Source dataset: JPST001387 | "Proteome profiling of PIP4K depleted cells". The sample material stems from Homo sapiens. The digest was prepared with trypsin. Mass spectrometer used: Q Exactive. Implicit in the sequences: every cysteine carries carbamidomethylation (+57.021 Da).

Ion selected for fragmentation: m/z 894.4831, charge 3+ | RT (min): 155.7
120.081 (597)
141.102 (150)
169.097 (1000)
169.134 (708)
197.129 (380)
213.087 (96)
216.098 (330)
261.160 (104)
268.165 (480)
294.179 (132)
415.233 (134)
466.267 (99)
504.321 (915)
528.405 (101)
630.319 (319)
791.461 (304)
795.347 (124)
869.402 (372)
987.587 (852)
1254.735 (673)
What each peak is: y2 294.179; y4 504.321; y7 791.461; y9 987.587; y12 1254.735; b8 869.402; internal PA-CO 141.102; internal PA 169.097; internal PV-CO 169.134; internal PV 197.129; internal TN 216.098; internal LF 261.160; internal PGL 268.165; internal PGLF 415.233; internal PGLFSQ 630.319; immonium F 120.081
Best candidate: EWATNPGLFSQPVPAVPVSSIPLFK (strong, 90%)
Modifications: none; Chemical formula: C128H193N29O34; Theoretical neutral mass: 2680.4265 Da; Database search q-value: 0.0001; Taxon: Homo sapiens; Precursor neutral mass: 2680.427 Da